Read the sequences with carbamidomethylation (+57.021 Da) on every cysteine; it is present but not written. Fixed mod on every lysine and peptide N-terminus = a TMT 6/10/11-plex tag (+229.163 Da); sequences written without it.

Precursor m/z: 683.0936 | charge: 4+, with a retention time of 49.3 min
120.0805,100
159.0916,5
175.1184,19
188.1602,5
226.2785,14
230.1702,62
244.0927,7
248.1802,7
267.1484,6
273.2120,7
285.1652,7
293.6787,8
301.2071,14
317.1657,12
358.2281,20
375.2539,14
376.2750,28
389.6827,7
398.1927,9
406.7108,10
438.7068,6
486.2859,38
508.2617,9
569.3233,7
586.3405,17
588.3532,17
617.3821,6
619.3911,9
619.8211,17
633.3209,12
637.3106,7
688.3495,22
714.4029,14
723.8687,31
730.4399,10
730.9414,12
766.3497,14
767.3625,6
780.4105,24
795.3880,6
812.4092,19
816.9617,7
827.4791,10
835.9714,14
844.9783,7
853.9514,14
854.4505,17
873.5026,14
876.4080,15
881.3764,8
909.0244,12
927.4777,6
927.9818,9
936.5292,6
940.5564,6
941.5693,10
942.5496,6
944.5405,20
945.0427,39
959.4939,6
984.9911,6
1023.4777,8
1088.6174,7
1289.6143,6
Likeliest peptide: QQM(ox)QDFFLAHKDEEWFR
ID confidence: high
Matched intensity: 55% | Backbone bonds with an ion: 15 of 16 | Taxon: Homo sapiens | Neutral mass: 2728.345 Da | Residues whose order the peaks leave open: W15-F16
Peak annotations: {"120.08": "F immonium", "159.09": "W immonium", "175.12": "y1", "230.17": "cleaved tag", "244.09": "int QD", "358.23": "b1", "486.29": "b2", "508.26": "y3", "569.32": "b3-CH4SO", "619.82": "y7^2", "633.32": "b3", "637.31": "y4", "688.35": "y8^2", "723.87": "y9^2", "766.35": "y5", "780.41": "y10^2", "812.41": "b5-CH4SO", "853.95": "y11^2", "854.45": "y11^2 isotope", "876.41": "b5", "881.38": "y6", "927.48": "y12^2", "927.98": "y12^2 isotope", "984.99": "y13^2", "1023.48": "b6"}

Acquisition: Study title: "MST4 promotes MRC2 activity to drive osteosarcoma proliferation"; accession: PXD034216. Source organism: Homo sapiens. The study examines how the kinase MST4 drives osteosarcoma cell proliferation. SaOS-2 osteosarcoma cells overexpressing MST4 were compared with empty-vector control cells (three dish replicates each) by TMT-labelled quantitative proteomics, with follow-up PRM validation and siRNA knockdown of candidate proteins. The sample: strain: SaOS-2; material: osteosarcoma cells; tmt mix: MST4 overexpression and empty vector control, three replicates each. The peptides result from digestion with trypsin. Mass spectrometer Orbitrap Fusion, fragmentation HCD.